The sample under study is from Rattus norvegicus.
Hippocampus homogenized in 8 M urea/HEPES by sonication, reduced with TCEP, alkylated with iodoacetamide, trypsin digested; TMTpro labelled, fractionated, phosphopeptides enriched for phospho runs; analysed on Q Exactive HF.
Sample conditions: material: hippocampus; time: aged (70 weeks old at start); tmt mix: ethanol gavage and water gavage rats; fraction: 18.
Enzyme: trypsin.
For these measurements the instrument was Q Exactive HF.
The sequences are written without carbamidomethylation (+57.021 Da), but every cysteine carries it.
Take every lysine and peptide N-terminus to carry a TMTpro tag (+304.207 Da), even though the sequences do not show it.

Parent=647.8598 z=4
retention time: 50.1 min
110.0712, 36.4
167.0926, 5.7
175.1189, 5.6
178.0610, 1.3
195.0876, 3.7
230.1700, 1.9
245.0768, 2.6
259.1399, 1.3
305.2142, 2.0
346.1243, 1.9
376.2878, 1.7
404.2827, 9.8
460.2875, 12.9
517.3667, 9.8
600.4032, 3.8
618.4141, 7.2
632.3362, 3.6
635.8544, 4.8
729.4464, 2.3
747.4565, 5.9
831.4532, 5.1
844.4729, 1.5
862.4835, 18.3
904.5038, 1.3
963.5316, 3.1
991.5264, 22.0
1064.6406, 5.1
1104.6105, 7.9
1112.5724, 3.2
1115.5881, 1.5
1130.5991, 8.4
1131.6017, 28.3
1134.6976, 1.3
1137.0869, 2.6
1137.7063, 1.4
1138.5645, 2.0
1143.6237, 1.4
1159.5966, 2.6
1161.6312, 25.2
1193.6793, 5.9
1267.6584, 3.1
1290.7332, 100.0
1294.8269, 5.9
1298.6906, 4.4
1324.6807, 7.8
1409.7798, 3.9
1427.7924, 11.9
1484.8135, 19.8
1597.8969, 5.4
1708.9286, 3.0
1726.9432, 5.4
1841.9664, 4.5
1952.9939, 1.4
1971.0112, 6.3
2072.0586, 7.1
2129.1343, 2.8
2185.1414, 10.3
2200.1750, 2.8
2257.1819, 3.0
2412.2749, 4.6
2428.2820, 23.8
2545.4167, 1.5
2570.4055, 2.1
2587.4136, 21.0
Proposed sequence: VLTEDELGHPEKGDAITR - 0.99
Chemical formula: C100[13C]14H188N26[15N]4O37; Theoretical neutral mass: 2587.4103 Da; Mass error: -0.1 ppm; Matched intensity: 75%; Bond coverage: 15 of 17; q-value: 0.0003; Stretches of unproven order: G13-D14, I16-T17
Peak assignments:
175.1189  y1
460.2875  y4
632.3362  y6
1064.6406  y7
1193.6793  y8
1290.7332  y9
1427.7924  y10
1484.8135  y11
1597.8969  y12
1726.9432  y13
1841.9664  y14
1971.0112  y15
2072.0586  y16
2185.1414  y17
404.2827  b1
517.3667  b2
618.4141  b3
747.4565  b4
862.4835  b5
991.5264  b6
1104.6105  b7
1161.6312  b8
1298.6906  b9
2129.1343  b14
2200.1750  b15
259.1399  y2-NH3
1409.7798  y10-H2O
1708.9286  y13-H2O
1952.9939  y15-H2O
600.4032  b3-H2O
729.4464  b4-H2O
844.4729  b5-H2O
1143.6237  b8-H2O
376.2878  a1
963.5316  a6
167.0926  int. GH-CO
195.0876  int. GH
245.0768  int. ED
346.1243  int. TED
831.4532  int. PEKGD
110.0712  immonium H
305.2142  intact tag